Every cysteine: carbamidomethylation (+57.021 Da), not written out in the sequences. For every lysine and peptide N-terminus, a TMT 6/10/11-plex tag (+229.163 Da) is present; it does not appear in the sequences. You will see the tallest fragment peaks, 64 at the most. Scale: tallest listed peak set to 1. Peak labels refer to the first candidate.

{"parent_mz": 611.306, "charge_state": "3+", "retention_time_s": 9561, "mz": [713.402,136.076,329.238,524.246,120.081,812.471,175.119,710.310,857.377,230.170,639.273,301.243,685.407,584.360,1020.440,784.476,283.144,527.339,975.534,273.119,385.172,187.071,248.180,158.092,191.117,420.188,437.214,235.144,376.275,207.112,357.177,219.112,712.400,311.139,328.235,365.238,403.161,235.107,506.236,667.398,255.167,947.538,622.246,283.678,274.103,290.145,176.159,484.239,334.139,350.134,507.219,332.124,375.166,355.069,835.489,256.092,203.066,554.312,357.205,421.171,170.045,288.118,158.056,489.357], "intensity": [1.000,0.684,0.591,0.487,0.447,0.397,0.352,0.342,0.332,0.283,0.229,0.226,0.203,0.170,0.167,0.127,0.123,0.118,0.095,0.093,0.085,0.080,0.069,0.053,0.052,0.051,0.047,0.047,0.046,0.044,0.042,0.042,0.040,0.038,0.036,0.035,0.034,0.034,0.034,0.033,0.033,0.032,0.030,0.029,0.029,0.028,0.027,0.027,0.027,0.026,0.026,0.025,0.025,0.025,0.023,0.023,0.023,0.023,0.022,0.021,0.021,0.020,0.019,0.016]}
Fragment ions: [(175.119, "y1 +R"), (290.145, "y2 +D"), (437.214, "y3 +F"), (219.112, "y3++"), (524.246, "y4 +S"), (639.273, "y5 +D"), (710.310, "y6 +A"), (857.377, "y7 +F"), (1020.440, "y8 +Y"), (329.238, "b1 +V"), (527.339, "b3 +PT"), (584.360, "b4 +G"), (713.402, "b5 +E"), (812.471, "b6 +V"), (975.534, "b7 +Y"), (158.092, "y1-NH3"), (273.119, "y2-NH3"), (420.188, "y3-NH3"), (506.236, "y4-H2O"), (507.219, "y4-NH3"), (622.246, "y5-NH3"), (301.243, "a1"), (685.407, "a5"), (784.476, "a6"), (947.538, "a7"), (187.071, "int. GE"), (203.066, "int. DS"), (207.112, "int. SF-CO"), (235.107, "int. SF"), (256.092, "int. ADS-H2O"), (274.103, "int. ADS"), (283.144, "int. YF-CO"), (288.118, "int. TGE"), (311.139, "int. YF"), (332.124, "int. DSF-H2O"), (334.139, "int. FAD"), (350.134, "int. DSF"), (385.172, "int. PTGE"), (421.171, "int. FADS"), (484.239, "int. PTGEV"), (120.081, "imm F"), (136.076, "imm Y"), (230.170, "cleaved tag")]
Peptide call: VPTGEVYFADSFDR - almost certain, 99%
Mods: only the fixed ones; Elemental formula: C81[13C]4H123N18[15N]O26; Calculated mass: 1830.8991 Da; Bond coverage: 12 of 13; Protein match: Calnexin (CANX, P27824); Species: Homo sapiens; Termini: one end was not made by the enzyme

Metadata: Source species: Homo sapiens. Recorded for this sample: material: lung tissue; clinical group: never-smoker lung adenocarcinoma without EGFR or ALK alteration; extract: tryptic peptides, high-pH reversed-phase fraction, global proteome; fraction: 10. Protease: trypsin. The peptide ions were fragmented by HCD; the mass spectrometer was Q Exactive.